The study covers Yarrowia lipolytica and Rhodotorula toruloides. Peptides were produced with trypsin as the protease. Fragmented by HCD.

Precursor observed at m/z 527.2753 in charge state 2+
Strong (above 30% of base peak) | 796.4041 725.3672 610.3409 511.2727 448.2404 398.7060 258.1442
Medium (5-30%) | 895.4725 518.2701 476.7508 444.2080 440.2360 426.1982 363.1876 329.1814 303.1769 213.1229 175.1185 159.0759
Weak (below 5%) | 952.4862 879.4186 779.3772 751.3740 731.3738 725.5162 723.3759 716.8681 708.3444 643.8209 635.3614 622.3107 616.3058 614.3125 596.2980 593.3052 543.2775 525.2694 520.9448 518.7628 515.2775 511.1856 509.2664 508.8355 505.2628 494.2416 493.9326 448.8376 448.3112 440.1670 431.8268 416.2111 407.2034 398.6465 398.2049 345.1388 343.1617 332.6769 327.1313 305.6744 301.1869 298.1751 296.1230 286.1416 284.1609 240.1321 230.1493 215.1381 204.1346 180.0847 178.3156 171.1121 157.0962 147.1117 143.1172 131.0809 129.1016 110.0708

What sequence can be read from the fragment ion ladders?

A precursor at m/z 527.2753 with charge 2+ means a neutral mass of 1052.536 Da.

Series: y; read from: C-terminus; start: water plus a proton (19.018):
y1 175.1185: +156.1007 = R
y2 303.1769: +128.0584 = Q
y3 440.2360: +137.0591 = H
y4 511.2727: +71.0367 = A
y5 610.3409: +99.0682 = V
y6 725.3672: +115.0263 = D
y7 796.4041: +71.0369 = A
y8 895.4725: +99.0684 = V
y9 952.4862: +57.0137 = G
The whole peptide (MH+) lies 101.06 above the last y ion, matching T

b series from the N-terminal end, starting value H+ (1.007):
b2 159.0759: +158.0686 = perhaps A + S, or G + T (order unknown)
b3 258.1442: +99.0683 = V
b4 329.1814: +71.0372 = A
b5 444.2080: +115.0266 = D
b6 543.2775: +99.0695 = V
b7 614.3125: +71.0350 = A
b8 751.3740: +137.0615 = H
Gap between the last b ion and the whole peptide (MH+, less water): 284.16 = perhaps Q + R (order unknown)

TGVADVAHQR is the matched peptide, and its calculated mass is 1052.536 Da.

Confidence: 99%
Explained peaks: 110.0708 = Imm-H; 129.1016 = internal GV-CO; 131.0809 = a2; 143.1172 = internal VA-CO; 157.0962 = internal GV; 159.0759 = b2; 171.1121 = internal VA; 175.1185 = y1; 230.1493 = a3; 240.1321 = b3-H2O; 258.1442 = b3; 286.1416 = internal VAD; 301.1869 = a4; 303.1769 = y2; 305.6744 = y5^2+; 329.1814 = b4; 343.1617 = internal GVAD; 363.1876 = y6^2+; 398.7060 = y7^2+; 416.2111 = a5; 426.1982 = b5-H2O; 440.2360 = y3; 444.2080 = b5; 448.2404 = y8^2+; 476.7508 = y9^2+; 494.2416 = y4-NH3; 511.2727 = y4; 515.2775 = a6; 518.2701 = precursor-H2O^2+; 518.7628 = precursor-NH3^2+; 525.2694 = b6-H2O; 543.2775 = b6; 596.2980 = b7-H2O; 610.3409 = y5; 614.3125 = b7; 708.3444 = y6-NH3; 723.3759 = a8; 725.3672 = y6; 751.3740 = b8; 779.3772 = y7-NH3; 796.4041 = y7; 895.4725 = y8; 952.4862 = y9